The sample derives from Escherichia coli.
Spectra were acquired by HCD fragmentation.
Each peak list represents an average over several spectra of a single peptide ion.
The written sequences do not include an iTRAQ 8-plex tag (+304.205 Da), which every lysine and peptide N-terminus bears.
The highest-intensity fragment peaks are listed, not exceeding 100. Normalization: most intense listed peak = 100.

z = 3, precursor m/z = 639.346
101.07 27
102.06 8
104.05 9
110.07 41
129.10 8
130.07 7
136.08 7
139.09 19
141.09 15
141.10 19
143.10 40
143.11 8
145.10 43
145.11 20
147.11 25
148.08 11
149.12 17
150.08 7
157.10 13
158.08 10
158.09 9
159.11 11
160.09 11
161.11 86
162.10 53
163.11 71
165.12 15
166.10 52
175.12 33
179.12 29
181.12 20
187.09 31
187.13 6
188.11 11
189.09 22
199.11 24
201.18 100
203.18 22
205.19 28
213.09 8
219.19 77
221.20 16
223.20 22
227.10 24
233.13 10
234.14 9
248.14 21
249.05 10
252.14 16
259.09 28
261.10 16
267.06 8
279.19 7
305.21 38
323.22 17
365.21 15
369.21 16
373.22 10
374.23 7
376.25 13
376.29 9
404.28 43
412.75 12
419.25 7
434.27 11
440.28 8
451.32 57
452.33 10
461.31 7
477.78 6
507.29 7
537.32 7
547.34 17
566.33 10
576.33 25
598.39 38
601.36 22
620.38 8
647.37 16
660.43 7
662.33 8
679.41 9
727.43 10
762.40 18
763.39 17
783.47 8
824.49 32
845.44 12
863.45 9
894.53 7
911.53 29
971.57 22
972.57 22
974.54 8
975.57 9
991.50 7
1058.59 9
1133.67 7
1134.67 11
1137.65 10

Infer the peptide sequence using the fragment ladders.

Converting the precursor at m/z 639.346 (3+) to neutral mass gives 1915.016 Da.

Beginning at water plus a proton (19.018), read the y ions from the C-terminus:
y1 451.32: +432.30 = K(+304.21)
y2 598.39: +147.07 = F
y3 727.43: +129.04 = E
y4 824.49: +97.06 = P
Last y -> MH+ (whole peptide): 1091.53 = residues left unassigned

b ions, from the N-terminus, starting at a proton (1.007):
b1 404.28: +403.27 = V with the terminal +304.21
b2 461.31: +57.03 = G
b3 576.33: +115.02 = D
b4 647.37: +71.04 = A
b5 762.40: +115.03 = possibly D
b6 863.45: +101.05 = T
b7 991.50: +128.05 = Q

From b 991.50, y 824.49 and the neutral mass: 101.04 = T

So far the sequence reads VGDA{115.03}TQTPEFK, with masses in place of the unread parts.

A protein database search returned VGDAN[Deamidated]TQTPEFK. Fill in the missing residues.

115.03 Da is N[Deamidated], whose residues add up to 115.027.
Peptide mass: 1915.015 Da (calculated).

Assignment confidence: confident
Fragment assignments: 451.32 (y1); 404.28 (b1); 598.39 (y2); 305.21 (intact tag); 824.49 (y4); 101.07 (imm. Q); 576.33 (b3); 762.40 (b5); 763.39 (b5 isotope); 647.37 (b4); 412.75 (y4++); 845.44 (b6-H2O); 727.43 (y3); 452.33 (y1 isotope); 863.45 (b6); 376.29 (a1); 102.06 (imm. E); 461.31 (b2); 991.50 (b7)